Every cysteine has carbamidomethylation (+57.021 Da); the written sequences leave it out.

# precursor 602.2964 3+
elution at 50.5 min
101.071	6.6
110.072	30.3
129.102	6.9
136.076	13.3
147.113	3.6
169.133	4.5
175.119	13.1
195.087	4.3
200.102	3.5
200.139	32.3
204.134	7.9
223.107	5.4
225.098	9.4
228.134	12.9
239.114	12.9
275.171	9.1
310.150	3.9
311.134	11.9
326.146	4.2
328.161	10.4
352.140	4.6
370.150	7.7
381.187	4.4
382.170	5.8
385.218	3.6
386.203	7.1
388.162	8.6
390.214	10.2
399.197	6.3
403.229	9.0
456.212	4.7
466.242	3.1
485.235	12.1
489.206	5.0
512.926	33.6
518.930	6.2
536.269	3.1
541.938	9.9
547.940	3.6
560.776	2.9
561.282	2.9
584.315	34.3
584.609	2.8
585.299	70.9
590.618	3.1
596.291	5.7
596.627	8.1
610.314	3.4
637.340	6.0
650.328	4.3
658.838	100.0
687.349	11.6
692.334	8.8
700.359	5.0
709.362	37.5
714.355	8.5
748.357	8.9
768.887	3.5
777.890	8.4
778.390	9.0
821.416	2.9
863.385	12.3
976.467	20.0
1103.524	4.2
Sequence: YSHTPVSQGRPEQYR (very strong, 99%)
Formula: C78H117N25O25
Theoretical neutral mass: 1803.8652 Da
Mass error: +1.2 ppm
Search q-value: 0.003
Species: Mus musculus
Peptide ends: one end was not made by the enzyme
Residues whose order the peaks leave open: S7-R10, P11-E12, Q13-Y14
Matched peaks: 175.12: y(1)+ | 466.24: y(3)+ | 692.33: y(5)+ | 560.78: y(9)++ | 610.31: y(10)++ | 658.84: y(11)++ | 709.36: y(12)++ | 777.89: y(13)++ | 518.93: y(13)+++ | 821.42: y(14)++ | 547.94: y(14)+++ | 388.16: b(3)+ | 489.21: b(4)+ | 1103.52: y(9)-NH3+ | 650.33: y(11)-NH3++ | 700.36: y(12)-H2O++ | 768.89: y(13)-H2O++ | 370.15: b(3)-H2O+ | 223.11: a(2)+ | 596.29: p-H2O+++ | 596.63: p-NH3+++ | 326.15: int SHT | 101.07: Q immonium | 110.07: H immonium | 136.08: Y immonium | 561.28: y(9)++ isotope | 778.39: y(13)++ isotope

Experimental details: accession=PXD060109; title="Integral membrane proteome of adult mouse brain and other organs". This one is from Mus musculus. Sample details: genotype: wild type; material: bladder; extract: integral membrane fraction (carbonate-extracted); time: adult. Proteins were subjected to digestion with trypsin.